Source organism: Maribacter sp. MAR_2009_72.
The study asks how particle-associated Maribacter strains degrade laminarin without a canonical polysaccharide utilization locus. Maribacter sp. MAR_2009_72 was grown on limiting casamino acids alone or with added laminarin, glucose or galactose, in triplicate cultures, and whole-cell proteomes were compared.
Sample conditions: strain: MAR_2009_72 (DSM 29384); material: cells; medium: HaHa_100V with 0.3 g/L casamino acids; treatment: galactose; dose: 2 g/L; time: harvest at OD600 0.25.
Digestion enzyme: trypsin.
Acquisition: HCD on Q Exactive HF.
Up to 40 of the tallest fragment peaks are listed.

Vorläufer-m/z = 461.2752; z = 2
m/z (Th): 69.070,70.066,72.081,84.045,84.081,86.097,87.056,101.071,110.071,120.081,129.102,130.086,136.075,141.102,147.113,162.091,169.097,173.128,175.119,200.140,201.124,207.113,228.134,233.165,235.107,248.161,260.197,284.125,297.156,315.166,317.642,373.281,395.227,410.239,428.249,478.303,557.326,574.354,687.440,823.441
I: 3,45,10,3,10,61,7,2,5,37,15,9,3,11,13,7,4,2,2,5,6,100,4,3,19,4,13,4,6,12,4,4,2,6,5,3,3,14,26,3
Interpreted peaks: 84.081 immonium K-NH3, 86.097 immonium L/I, 87.056 immonium N, 120.081 immonium F, 129.102 y1-H2O, 130.086 y1-NH3, 147.113 y1, 173.128 SI-CO internal, 200.140 IN-CO internal, 201.124 SI internal, 207.113 a2, 228.134 IN internal, 235.107 b2, 260.197 y2, 297.156 INS-H2O internal, 315.166 INS internal, 373.281 y3, 428.249 INSI internal, 557.326 y5-NH3, 574.354 y5, 687.440 y6
Hits:
#1 SFINSILK [99%]
Elemental formula: C43H72N10O12 | Error: +3.0 ppm | Intensity explained: 75% | Bond coverage: 5 of 7 | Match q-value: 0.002 | Source protein: Protein translocase subunit SecA (secA, A0ABY0UL38) | Residues: 2-9